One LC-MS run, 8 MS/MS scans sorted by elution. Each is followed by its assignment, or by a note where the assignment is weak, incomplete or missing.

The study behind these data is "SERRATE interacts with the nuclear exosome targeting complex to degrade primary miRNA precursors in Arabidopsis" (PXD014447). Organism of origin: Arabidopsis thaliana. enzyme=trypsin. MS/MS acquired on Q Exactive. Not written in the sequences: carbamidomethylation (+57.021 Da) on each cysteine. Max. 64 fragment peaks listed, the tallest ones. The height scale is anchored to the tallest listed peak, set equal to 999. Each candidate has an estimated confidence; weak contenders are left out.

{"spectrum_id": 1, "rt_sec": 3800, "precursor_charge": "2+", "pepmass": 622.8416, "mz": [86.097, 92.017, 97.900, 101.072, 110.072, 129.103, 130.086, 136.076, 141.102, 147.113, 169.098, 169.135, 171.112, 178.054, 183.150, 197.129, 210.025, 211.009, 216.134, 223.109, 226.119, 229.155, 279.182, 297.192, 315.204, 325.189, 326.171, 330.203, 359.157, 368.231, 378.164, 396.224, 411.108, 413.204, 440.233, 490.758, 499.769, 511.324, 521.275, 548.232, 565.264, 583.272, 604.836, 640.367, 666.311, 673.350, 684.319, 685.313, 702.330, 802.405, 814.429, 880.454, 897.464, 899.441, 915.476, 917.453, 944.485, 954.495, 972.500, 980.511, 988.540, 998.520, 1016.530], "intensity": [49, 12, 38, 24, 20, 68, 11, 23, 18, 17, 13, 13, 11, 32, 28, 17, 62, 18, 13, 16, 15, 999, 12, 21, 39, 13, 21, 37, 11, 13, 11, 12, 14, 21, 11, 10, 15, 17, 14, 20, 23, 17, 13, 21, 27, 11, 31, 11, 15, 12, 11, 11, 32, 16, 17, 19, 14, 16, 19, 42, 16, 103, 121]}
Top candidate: KSVPVESSTTPL
How sure: confident, 99%
Runners-up: none in contention
Chemical formula: C54H93N13O20
Precursor error: +2.1 ppm
Peaks accounted for: {"229.155": "y2", "330.203": "y3", "216.134": "b2", "315.204": "b3", "511.324": "b5", "640.367": "b6", "814.429": "b8", "915.476": "b9", "1016.530": "b10", "297.192": "b3-H2O", "897.464": "b9-H2O", "998.520": "b10-H2O", "499.769": "b10-H2O²⁺", "169.135": "internal VP-CO", "197.129": "internal VP", "326.171": "internal PVE", "413.204": "internal PVES", "86.097": "L/I immonium"}

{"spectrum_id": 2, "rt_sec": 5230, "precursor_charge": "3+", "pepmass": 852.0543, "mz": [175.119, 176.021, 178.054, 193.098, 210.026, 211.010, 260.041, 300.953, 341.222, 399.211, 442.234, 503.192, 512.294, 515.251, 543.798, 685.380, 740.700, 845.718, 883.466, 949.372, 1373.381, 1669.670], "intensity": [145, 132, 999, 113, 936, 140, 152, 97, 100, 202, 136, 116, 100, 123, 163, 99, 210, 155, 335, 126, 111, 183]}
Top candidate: SMDGARDSEIAMGGYQPHHLSHR via the M+2 peak
How sure: tentative, 45%
Runners-up: SMDGARDSEIAMGGYQ(deam)PHHLSHR via the M+1 peak (doubtful, 15%)
A deamidated peptide is hard to tell from a heavier isotope of the unmodified one.
Peaks accounted for for the leading candidate: {"175.119": "y1", "399.211": "y3", "512.294": "y4", "883.466": "y7", "442.234": "y7²⁺", "949.372": "b9", "845.718": "prec-NH3³⁺"}

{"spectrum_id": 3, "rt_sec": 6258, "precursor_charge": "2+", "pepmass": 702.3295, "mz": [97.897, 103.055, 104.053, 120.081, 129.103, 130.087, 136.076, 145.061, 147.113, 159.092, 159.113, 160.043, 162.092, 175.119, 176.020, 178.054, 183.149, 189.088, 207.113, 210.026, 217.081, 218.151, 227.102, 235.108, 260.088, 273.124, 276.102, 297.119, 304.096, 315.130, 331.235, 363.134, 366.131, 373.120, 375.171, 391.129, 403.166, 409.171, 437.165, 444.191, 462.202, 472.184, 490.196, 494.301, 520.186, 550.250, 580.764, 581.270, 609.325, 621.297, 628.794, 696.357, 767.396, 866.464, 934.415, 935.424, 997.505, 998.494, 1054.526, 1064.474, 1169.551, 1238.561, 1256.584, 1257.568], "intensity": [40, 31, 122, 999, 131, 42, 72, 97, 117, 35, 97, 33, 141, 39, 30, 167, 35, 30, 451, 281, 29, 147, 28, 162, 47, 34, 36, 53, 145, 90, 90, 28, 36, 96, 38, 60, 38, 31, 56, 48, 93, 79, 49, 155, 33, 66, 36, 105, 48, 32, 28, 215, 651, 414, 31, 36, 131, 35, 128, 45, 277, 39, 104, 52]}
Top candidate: FSN(deam)GMVASDYLAK
How sure: confident, 99%
Runners-up: none in contention
Chemical formula: C62H94N14O21S
Precursor error: +0.4 ppm
Peaks accounted for: {"147.113": "y1", "218.151": "y2", "331.235": "y3", "494.301": "y4", "609.325": "y5", "696.357": "y6", "767.396": "y7", "866.464": "y8", "997.505": "y9", "1054.526": "y10", "1169.551": "y11", "1256.584": "y12", "628.794": "y12²⁺", "235.108": "b2", "129.103": "y1-H2O", "130.087": "y1-NH3", "520.186": "b5-H2O", "207.113": "a2", "260.088": "internal SN(deam)G", "304.096": "internal N(deam)GM", "366.131": "internal SDY", "391.129": "internal SN(deam)GM", "403.166": "internal N(deam)GMV", "437.165": "internal ASDY", "104.053": "M immonium", "120.081": "F immonium", "136.076": "Y immonium"}

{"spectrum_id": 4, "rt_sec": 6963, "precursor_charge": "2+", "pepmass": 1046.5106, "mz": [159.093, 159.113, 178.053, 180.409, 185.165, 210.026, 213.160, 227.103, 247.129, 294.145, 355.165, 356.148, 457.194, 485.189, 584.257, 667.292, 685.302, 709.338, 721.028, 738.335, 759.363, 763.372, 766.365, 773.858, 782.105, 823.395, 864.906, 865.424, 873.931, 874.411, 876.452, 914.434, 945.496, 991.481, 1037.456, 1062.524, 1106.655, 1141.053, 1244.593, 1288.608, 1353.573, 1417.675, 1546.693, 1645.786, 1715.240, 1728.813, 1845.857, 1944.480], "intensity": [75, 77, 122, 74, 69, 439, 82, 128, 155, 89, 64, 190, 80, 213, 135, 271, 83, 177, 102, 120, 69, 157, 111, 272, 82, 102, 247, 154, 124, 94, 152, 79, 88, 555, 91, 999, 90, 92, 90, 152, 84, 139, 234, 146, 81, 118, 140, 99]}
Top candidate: LRSYQDLDAPEEEVTVID
How sure: confident, 99%
Runners-up: none in contention
Chemical formula: C90H142N22O35
Precursor error: +2.8 ppm
Peaks accounted for: {"247.129": "y2", "763.372": "b6", "876.452": "b7", "991.481": "b8", "1062.524": "b9", "1288.608": "b11", "1417.675": "b12", "709.338": "b12²⁺", "1546.693": "b13", "773.858": "b13²⁺", "1645.786": "b14", "823.395": "b14²⁺", "1845.857": "b16", "1728.813": "b15-H2O", "864.906": "b15-H2O²⁺", "914.434": "b16-H2O²⁺", "185.165": "internal VI-CO", "213.160": "internal VI", "227.103": "internal PE", "356.148": "internal PEE", "485.189": "internal PEEE", "584.257": "internal PEEEV", "685.302": "internal PEEEVT"}

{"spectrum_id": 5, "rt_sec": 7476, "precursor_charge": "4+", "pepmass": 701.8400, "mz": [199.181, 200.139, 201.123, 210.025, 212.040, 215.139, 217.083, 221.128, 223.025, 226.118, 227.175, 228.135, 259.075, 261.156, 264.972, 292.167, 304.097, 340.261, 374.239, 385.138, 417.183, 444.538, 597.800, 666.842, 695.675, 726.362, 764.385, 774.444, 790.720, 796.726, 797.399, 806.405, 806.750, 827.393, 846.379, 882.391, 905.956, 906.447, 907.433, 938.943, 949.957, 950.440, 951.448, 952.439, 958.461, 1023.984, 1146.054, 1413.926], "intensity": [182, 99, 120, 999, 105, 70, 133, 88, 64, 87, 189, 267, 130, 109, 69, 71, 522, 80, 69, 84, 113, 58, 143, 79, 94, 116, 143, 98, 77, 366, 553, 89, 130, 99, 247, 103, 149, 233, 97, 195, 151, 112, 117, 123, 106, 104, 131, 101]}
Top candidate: DGMLPN(deam)GDFELGPKPSDMKGTEILNK
How sure: fairly confident, 85%
Runners-up: none in contention
Chemical formula: C121H194N30O42S2
Precursor error: -3.5 ppm
Peaks accounted for: {"261.156": "y2", "374.239": "y3", "774.444": "y7", "666.842": "y12²⁺", "1146.054": "y21²⁺", "764.385": "y21³⁺", "796.726": "y22³⁺", "304.097": "b3", "417.183": "b4", "385.138": "internal PN(deam)GD"}

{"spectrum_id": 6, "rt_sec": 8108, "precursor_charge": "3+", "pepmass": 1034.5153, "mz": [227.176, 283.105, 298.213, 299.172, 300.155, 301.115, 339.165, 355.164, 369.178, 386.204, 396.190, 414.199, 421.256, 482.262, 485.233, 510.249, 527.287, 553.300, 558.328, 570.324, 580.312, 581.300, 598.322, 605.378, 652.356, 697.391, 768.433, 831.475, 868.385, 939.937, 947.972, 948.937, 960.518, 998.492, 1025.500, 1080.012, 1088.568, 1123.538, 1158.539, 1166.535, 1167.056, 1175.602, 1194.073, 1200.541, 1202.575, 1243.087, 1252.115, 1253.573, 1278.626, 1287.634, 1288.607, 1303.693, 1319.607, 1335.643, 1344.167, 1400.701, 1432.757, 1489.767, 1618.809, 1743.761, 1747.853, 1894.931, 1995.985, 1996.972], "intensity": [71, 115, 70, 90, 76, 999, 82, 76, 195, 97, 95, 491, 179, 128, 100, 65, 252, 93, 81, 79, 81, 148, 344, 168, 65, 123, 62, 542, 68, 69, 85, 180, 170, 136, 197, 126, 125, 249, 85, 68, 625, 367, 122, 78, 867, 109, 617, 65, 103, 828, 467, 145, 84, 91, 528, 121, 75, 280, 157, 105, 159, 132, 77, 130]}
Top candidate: DGQLLAVASSYTFEEGEKSQEPEAIFVR via the M+1 peak
How sure: confident, 99%
Runners-up: none in contention
Chemical formula: C137H210N34O48
Peaks accounted for: {"421.256": "y3", "605.378": "y5", "831.475": "y7", "960.518": "y8", "1088.568": "y9", "1175.602": "y10", "1303.693": "y11", "652.356": "y11²⁺", "1432.757": "y12", "1489.767": "y13", "1618.809": "y14", "1747.853": "y15", "1894.931": "y16", "947.972": "y16²⁺", "1995.985": "y17", "998.492": "y17²⁺", "1080.012": "y18²⁺", "1123.538": "y19²⁺", "1167.056": "y20²⁺", "1202.575": "y21²⁺", "1252.115": "y22²⁺", "1287.634": "y23²⁺", "1344.167": "y24²⁺", "1400.701": "y25²⁺", "301.115": "b3", "414.199": "b4", "527.287": "b5", "598.322": "b6", "697.391": "b7", "768.433": "b8", "1158.539": "y20-NH3²⁺", "1194.073": "y21-NH3²⁺", "1243.087": "y22-H2O²⁺", "1278.626": "y23-H2O²⁺", "283.105": "b3-H2O", "396.190": "b4-H2O", "510.249": "b5-NH3", "580.312": "b6-H2O", "581.300": "b6-NH3", "1335.643": "b13-H2O", "386.204": "a4", "570.324": "a6", "227.176": "internal LL", "298.213": "internal LLA", "299.172": "internal GQL", "355.164": "internal QEP", "1996.972": "y17+i"}

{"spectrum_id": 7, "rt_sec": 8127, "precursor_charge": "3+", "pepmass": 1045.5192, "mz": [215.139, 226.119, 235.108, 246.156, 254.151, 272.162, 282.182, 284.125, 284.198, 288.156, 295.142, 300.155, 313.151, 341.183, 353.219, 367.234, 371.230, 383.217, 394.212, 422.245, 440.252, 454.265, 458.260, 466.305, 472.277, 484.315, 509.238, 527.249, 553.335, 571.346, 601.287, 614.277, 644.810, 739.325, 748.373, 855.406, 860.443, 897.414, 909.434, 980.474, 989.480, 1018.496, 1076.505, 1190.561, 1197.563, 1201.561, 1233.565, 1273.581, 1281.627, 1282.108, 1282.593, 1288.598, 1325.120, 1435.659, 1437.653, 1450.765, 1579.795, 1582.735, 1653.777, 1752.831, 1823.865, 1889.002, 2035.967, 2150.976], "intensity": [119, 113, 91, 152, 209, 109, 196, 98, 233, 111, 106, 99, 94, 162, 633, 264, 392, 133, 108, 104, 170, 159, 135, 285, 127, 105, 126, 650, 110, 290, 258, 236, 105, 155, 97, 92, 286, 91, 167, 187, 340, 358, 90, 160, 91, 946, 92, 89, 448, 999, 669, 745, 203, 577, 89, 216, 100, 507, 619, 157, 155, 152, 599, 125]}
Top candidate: AIVSLSPAGSVDPDAVAFFSPDEGGSYLHAR via the M+2 peak
How sure: confident, 99%
Runners-up: none in contention
Chemical formula: C140H210N36O46
Peaks accounted for: {"246.156": "y2", "383.217": "y3", "860.443": "y8", "989.480": "y9", "1201.561": "y11", "601.287": "y11²⁺", "1288.598": "y12", "644.810": "y12²⁺", "1435.659": "y13", "1582.735": "y14", "1653.777": "y15", "1752.831": "y16", "1823.865": "y17", "2035.967": "y19", "1018.496": "y19²⁺", "2150.976": "y20", "1197.563": "y23²⁺", "1325.120": "y26²⁺", "284.198": "b3", "371.230": "b4", "484.315": "b5", "571.346": "b6", "353.219": "b4-H2O", "466.305": "b5-H2O", "553.335": "b6-H2O", "226.119": "internal PAG", "235.108": "internal FS", "284.125": "internal PDA", "288.156": "internal SLS", "313.151": "internal SPAG", "527.249": "internal PAGSVD"}

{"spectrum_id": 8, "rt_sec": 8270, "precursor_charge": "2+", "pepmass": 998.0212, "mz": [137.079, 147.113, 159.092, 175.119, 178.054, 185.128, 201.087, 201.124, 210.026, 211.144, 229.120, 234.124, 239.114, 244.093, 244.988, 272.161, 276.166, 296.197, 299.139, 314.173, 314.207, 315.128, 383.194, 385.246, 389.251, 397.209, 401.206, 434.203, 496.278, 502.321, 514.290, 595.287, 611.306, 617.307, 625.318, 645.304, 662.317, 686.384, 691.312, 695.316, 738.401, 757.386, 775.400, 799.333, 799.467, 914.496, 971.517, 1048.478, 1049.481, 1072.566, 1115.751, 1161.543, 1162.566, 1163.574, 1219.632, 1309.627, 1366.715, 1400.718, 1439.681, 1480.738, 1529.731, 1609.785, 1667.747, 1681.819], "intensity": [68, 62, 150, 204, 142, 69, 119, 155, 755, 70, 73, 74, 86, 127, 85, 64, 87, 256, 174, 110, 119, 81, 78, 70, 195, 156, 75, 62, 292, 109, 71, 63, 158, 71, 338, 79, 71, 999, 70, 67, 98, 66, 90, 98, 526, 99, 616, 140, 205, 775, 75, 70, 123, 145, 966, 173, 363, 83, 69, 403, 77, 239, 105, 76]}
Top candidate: LSLAENFFTGDIPAEITR via the M+1 peak
How sure: tentative, 50%
Runners-up: LSIAENFFTGDIPAEITR via the M+1 peak (tentative, 50%)
The I/L forms fit the peaks equally well.
Peaks accounted for for the leading candidate: {"175.119": "y1", "276.166": "y2", "389.251": "y3", "686.384": "y6", "799.467": "y7", "914.496": "y8", "971.517": "y9", "1072.566": "y10", "1219.632": "y11", "1366.715": "y12", "1480.738": "y13", "1609.785": "y14", "201.124": "b2", "314.207": "b3", "385.246": "b4", "514.290": "b5", "775.400": "b7", "296.197": "b3-H2O", "496.278": "b5-H2O", "611.306": "b6-NH3", "757.386": "b7-H2O", "185.128": "internal LA", "201.087": "internal AE", "211.144": "internal IP", "229.120": "internal DI", "244.093": "internal EN", "272.161": "internal SLA", "314.173": "internal LAE", "315.128": "internal AEN", "383.194": "internal GDIP", "397.209": "internal DIPA", "401.206": "internal SLAE"}